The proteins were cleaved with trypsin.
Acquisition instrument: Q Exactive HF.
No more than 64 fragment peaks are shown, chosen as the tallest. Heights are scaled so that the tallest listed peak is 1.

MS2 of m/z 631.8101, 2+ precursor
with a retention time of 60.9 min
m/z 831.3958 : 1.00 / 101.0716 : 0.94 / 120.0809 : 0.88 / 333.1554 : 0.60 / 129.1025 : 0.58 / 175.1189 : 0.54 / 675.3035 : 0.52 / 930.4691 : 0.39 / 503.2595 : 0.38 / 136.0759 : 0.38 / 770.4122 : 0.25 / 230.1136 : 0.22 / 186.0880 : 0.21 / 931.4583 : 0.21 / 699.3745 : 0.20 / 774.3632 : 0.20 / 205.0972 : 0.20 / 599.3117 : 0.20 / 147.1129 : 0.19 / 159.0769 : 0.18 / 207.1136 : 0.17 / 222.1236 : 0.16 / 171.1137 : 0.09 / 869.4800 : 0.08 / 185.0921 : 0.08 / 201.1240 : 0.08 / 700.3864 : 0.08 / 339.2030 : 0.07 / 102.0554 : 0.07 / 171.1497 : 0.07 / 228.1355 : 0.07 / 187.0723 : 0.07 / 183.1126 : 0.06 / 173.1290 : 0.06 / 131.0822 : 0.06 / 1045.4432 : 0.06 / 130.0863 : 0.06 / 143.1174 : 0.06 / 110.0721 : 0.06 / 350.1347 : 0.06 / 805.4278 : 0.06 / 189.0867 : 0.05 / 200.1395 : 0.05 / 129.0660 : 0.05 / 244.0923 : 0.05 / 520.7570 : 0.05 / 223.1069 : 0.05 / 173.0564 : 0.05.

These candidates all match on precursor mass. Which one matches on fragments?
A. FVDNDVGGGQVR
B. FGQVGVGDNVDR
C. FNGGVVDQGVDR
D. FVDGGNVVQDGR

Pick B, FGQVGVGDNVDR. The counts of b and y ions that match are 1 for A, 7 for B, 1 for C and 1 for D.

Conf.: 99%
Labelled peaks: 175.12 y1 | 503.26 y4 | 675.30 y6 | 831.40 y8 | 930.47 y9 | 205.10 b2 | 333.16 b3 | 520.76 y10-H2O++ | 173.06 GD internal | 186.09 GQ internal | 200.14 QV-CO internal | 228.14 QV internal | 101.07 Imm-Q | 120.08 Imm-F